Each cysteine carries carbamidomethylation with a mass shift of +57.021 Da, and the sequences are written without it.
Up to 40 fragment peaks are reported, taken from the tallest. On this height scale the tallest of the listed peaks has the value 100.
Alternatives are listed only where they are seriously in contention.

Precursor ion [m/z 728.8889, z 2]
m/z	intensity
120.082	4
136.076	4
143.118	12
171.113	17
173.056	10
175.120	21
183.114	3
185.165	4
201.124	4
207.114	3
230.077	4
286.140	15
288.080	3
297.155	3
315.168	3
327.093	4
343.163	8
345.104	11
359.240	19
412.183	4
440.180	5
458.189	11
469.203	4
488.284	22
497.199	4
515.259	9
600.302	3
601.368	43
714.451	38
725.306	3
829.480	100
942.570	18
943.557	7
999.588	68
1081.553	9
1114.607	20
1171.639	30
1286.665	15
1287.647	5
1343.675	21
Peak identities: y1 (175.12); y3 (359.24); y4 (488.28); y5 (601.37); y6 (714.45); y7 (829.48); y8 (942.57); y9 (999.59); y10 (1114.61); y11 (1171.64); y12 (1286.67); y13 (1343.68); b2 (171.11); b3 (286.14); b4 (343.16); b5 (458.19); b5-H2O (440.18); b6-H2O (497.20); b8-H2O (725.31); a2 (143.12); a4 (315.17); internal GD (173.06); internal GDG (230.08); internal GDGN(deam) (345.10)
Call: LGDGN(deam)GLDIIEAIR
Confidence: 0.99
Other candidates: nothing close
Mass error: +4.3 ppm | Cleavages seen: 12 of 13 | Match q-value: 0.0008 | Organism: Brucella abortus

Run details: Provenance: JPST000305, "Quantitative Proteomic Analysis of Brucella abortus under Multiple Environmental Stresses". This sample is of Brucella abortus origin. The sample: strain: 104-M; material: cells. Peptides were produced with trypsin as the protease. Analysis was carried out on Q Exactive.